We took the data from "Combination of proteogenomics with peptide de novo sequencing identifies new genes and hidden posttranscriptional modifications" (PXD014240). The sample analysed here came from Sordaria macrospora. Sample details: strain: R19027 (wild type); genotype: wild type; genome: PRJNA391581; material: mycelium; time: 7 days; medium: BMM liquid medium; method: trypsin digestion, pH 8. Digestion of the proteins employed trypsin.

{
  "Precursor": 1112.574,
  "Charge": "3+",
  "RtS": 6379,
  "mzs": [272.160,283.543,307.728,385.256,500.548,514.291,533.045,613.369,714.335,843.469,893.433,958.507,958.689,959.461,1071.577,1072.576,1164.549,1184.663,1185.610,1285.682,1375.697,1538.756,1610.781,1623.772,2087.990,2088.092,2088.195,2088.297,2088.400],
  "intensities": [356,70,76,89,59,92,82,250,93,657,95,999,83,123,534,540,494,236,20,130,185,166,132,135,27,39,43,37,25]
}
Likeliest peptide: DGVPVSPFHDIPLYANAEQTILN(+0.98)MVVEIPR [0.90]
Mods: deamidation on N23; Formula: C151H235N37O46S; Calculated monoisotopic mass: 3334.6908 Da; Explained intensity: 66%; Bond coverage: 8 of 29; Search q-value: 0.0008; Protein: Inorganic pyrophosphatase (SMACR_00229, A0A8S9A903); Taxon: Sordaria macrospora; Residues whose order the peaks leave open: D1-I11, P12-T20, M24-V25, I28-R30
Fragment assignments:
385.26  y3 +IPR
514.29  y4 +E
613.37  y5 +V
843.47  y7 +MV
958.51  y8 +N(+0.98)
1071.58  y9 +L
1184.66  y10 +I
1164.55  b11
1072.58  y9 iso1